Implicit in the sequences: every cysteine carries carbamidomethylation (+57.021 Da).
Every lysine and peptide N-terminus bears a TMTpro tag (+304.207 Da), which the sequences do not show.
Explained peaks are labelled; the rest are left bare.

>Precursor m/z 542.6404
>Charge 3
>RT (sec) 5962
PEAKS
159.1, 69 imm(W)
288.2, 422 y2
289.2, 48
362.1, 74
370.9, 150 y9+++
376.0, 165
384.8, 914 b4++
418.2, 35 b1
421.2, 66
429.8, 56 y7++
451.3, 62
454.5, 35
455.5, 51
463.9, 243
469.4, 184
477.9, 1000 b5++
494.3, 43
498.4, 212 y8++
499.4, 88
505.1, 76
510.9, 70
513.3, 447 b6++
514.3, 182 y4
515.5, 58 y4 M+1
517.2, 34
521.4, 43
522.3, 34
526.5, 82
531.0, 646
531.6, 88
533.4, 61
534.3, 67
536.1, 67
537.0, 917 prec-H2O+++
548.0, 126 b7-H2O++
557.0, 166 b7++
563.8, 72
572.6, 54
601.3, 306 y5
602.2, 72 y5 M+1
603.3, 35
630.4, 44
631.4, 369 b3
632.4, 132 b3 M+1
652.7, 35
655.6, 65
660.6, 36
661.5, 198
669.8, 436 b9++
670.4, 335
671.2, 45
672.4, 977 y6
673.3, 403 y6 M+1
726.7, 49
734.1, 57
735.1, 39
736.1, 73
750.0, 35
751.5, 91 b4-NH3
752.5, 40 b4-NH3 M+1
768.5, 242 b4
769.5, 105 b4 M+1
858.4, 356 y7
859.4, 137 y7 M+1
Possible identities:
- IVNHWASPELR, probability 99%
Mods: only the fixed ones | Chemical formula: C68[13C]7H117N19[15N]2O19 | Monoisotopic mass: 1624.9010 Da | Bonds covered: 8 of 10 | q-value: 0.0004 | Organism: Homo sapiens | Stretches of unproven order: P8-E9, L10-R11

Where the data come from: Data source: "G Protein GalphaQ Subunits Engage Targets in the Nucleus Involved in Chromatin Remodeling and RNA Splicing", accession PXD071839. The specimen is from Homo sapiens. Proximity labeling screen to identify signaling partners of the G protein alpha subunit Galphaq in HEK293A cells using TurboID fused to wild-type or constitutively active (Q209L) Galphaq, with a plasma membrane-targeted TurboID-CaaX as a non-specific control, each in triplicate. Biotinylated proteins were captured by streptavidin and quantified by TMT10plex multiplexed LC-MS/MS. Conditions of this sample: strain: HEK293A; material: cells; extract: streptavidin pulldown of biotinylated proteins; multiplexed conditions: Galphaq(Q209L)-TurboID, Galphaq(wild type)-TurboID, TurboID-CaaX control. Cleaved with trypsin. Instrument: Orbitrap Fusion (fragmentation by CID). MS2 resolution: low (0.5 m/z tolerance).